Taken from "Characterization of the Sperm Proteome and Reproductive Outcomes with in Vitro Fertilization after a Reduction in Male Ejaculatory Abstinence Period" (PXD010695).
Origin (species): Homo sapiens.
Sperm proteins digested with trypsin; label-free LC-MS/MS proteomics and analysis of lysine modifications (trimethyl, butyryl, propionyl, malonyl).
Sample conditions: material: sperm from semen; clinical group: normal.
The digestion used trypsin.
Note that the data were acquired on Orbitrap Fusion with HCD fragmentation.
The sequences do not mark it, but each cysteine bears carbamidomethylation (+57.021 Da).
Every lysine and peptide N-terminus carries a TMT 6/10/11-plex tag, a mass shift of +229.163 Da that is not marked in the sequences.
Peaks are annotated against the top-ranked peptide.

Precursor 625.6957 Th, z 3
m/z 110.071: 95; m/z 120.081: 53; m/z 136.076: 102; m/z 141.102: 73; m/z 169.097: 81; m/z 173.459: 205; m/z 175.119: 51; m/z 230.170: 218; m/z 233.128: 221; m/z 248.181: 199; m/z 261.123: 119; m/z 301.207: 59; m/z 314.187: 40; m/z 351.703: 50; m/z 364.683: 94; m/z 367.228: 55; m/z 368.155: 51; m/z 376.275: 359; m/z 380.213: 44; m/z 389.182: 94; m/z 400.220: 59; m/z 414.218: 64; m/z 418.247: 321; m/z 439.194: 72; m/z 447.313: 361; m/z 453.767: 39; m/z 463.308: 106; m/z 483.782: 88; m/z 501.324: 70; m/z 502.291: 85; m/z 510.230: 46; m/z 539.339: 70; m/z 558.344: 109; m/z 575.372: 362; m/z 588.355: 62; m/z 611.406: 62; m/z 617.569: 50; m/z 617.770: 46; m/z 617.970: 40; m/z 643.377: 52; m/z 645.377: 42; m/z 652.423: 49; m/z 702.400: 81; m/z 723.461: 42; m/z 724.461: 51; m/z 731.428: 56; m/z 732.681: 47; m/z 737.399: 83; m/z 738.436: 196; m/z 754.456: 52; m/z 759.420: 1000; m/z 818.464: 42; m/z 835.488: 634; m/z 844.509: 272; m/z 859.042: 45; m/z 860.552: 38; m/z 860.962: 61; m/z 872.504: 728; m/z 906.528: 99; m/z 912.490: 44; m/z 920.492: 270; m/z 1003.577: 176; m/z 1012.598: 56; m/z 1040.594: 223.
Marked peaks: 376.275 y1, 447.313 y2, 575.372 y3, 738.436 y4, 835.488 y5, 418.247 y5^2, 906.528 y6, 453.767 y6^2, 1003.577 y7, 502.291 y7^2, 301.207 b1, 501.324 b3, 588.355 b4, 645.377 b5, 702.400 b6, 759.420 b7, 872.504 b8, 1040.594 b10, 558.344 y3-17, 818.464 y5-17, 731.428 a7, 844.509 a8, 1012.598 a10, 141.102 internal PA-28, 169.097 internal PA, 233.128 internal PY-28, 261.123 internal PY, 389.182 internal PYQ, 136.076 immonium Y, 230.170 cleaved tag
Potential peptides:
* ASISGGGLPAPYQAK	99%
PTMs: only the fixed ones | Chemical formula: C79[13C]8H141N19[15N]2O24 | Theoretical neutral mass: 1874.0667 Da | Precursor mass error: -0.8 ppm | Share of listed intensity explained: 72% | From protein: Carbonic anhydrase 4 (CA4, P22748) | Taxon: Homo sapiens | Residues the ladder does not order: S2-I3